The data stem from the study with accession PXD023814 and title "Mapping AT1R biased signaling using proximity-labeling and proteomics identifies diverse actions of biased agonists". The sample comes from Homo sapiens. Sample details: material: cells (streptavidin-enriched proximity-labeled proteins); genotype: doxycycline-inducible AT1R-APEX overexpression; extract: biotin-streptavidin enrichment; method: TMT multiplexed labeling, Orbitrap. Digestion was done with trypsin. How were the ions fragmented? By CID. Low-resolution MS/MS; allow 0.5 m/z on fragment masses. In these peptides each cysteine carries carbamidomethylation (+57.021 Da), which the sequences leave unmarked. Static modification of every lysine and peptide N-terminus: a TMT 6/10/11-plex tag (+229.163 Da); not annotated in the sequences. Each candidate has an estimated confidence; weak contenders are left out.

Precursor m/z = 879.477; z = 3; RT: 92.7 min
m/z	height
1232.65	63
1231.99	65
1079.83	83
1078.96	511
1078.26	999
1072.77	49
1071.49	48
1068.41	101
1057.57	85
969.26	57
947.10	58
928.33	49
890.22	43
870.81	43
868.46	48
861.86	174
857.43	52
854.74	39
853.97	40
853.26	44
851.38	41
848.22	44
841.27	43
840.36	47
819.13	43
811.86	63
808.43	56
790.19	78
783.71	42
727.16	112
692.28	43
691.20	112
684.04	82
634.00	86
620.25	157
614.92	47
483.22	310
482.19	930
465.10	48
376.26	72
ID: YISFLWQVADLGSSLNMPPLR
Posterior probability: 90%
PTMs: only the fixed ones | Calculated monoisotopic mass: 2635.4035 Da | Explained intensity: 52% | Bond coverage: 5 of 20 | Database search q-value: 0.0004
Ion assignments: 482.19 (y4) | 840.36 (y7) | 1071.49 (y10) | 634.00 (b8²⁺) | 783.71 (b11²⁺) | 811.86 (b12²⁺) | 1078.26 (b17²⁺) | 727.16 (b10²⁺ or y6) | 483.22 (y4 13C)